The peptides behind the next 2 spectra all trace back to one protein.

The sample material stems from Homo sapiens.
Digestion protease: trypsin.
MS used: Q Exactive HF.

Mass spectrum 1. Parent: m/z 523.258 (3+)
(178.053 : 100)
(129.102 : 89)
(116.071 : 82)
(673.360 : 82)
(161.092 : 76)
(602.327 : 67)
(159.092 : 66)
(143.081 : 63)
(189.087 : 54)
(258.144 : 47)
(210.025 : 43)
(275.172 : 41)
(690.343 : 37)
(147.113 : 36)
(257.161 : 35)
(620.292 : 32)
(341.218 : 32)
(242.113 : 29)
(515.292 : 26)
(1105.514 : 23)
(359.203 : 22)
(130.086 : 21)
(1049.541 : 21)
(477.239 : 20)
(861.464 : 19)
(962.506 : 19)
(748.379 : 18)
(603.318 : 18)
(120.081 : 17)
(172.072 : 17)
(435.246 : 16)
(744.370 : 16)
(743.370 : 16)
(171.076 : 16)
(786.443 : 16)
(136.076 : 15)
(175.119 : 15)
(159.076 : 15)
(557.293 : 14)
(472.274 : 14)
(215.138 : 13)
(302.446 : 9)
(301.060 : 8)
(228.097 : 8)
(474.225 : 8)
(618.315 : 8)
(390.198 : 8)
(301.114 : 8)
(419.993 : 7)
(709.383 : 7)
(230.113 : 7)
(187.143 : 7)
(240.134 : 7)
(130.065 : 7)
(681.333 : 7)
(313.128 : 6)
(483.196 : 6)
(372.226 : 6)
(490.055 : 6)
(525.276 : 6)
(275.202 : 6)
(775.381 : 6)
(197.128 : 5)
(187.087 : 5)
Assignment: STGSWSTLKTQ[Deamidated]DQK (confidence 98%)
Labelled peaks: 129.102 -> y1-H2O; 130.086 -> y1-NH3; 147.113 -> y1; 159.092 -> Imm-W; 161.092 -> a2; 171.076 -> b2-H2O; 187.087 -> y3-NH3²⁺; 189.087 -> b2; 228.097 -> b3-H2O; 257.161 -> y2-H2O; 258.144 -> y2-NH3; 275.172 -> y2; 390.198 -> y3; 472.274 -> int(LKTQ[Deamidated]); 525.276 -> b10²⁺; 618.315 -> y10²⁺; 620.292 -> y5; 681.333 -> y12-H2O²⁺; 690.343 -> y12²⁺; 748.379 -> y6; 861.464 -> y7; 962.506 -> y8; 1049.541 -> b10

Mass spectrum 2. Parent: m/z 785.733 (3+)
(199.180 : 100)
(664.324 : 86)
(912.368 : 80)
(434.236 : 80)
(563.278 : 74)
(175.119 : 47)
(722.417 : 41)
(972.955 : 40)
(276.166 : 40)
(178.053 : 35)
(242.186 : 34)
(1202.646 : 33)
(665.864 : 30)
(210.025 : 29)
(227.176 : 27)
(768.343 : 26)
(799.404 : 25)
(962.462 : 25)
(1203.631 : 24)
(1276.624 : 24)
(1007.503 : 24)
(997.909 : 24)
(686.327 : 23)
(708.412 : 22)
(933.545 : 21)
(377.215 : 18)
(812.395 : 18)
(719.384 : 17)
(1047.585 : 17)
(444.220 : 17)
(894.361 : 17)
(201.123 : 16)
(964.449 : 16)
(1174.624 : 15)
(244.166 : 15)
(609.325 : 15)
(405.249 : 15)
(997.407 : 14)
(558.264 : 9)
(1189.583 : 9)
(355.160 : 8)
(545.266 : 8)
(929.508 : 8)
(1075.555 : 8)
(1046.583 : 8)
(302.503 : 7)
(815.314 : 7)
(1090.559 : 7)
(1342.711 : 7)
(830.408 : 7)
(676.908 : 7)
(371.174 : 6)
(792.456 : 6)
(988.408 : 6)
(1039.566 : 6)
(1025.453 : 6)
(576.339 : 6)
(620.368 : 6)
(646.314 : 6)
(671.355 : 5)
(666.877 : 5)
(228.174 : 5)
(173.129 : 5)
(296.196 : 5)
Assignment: LKYGQTIRPIC[Carbamidomethyl]LPC[Trioxidation]TEGTTR (confidence 90%)
Labelled peaks: 175.119 -> y1; 242.186 -> b2; 276.166 -> y2; 371.174 -> int(PIC[Carbamidomethyl]); 377.215 -> y3; 405.249 -> b3; 434.236 -> y4; 545.266 -> y5-H2O; 563.278 -> y5; 646.314 -> y6-H2O; 664.324 -> y6; 665.864 -> b11²⁺; 722.417 -> b12²⁺; 815.314 -> y7; 894.361 -> y8-H2O; 912.368 -> y8; 1025.453 -> y9

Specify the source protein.
Complement factor B (CFB, P00751).

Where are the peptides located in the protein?
STGSWSTLKTQDQK (78-91), LKYGQTIRPICLPCTEGTTR (586-605).

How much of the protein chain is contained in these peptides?
Covered: 34 of 764 residues = 4%.